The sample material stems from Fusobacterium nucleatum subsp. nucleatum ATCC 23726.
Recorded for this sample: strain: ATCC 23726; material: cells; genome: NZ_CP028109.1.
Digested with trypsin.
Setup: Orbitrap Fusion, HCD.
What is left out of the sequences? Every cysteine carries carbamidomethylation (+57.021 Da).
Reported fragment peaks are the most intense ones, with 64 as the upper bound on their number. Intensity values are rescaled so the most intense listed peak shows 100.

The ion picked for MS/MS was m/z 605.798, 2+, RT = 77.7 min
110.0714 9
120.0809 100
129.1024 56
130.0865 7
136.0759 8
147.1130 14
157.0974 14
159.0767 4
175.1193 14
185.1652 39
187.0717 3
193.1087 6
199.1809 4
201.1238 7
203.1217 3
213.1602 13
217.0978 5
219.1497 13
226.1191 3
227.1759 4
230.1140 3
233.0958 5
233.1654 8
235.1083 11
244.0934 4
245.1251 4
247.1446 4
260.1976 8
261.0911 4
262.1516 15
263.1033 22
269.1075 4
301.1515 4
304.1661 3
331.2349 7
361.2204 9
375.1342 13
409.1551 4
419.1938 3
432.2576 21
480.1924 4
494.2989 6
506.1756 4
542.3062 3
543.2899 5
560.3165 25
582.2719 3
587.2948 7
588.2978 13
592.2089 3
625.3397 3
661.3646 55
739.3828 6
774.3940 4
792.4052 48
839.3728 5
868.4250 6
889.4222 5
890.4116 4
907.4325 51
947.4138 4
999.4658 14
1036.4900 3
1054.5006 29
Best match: GVFN(deam)MTQAVSR 99%
Calculated monoisotopic mass: 1209.5812 Da | Intensity explained: 67% | Bonds covered: 9 of 10 | Protein match: 3-oxoacyl-[acyl-carrier-protein] reductase (fabG, D5RE93) | Species: Fusobacterium nucleatum
Peak assignments:
ion	m/z
imm(F)	120.0809
a_2	129.1024
y_6	661.3646
y_8	907.4325
y_7	792.4052
y_9	1054.5006
y_5	560.3165
int. FN(deam)	263.1033
y_4	432.2576
y_2	262.1516
y_1	175.1193
b_2	157.0974
int. VF-CO	219.1497
int. FN(deam)-CO	235.1083
y_3	361.2204
y_8-H2O	889.4222
y_5-NH3	543.2899
int. MT	233.0958
y_2-NH3	245.1251
y_7-H2O	774.3940
int. TQA	301.1515
int. VF	247.1446
y_8-NH3	890.4116
b_4	419.1938
int. TQ	230.1140
b_3	304.1661
y_5-H2O	542.3062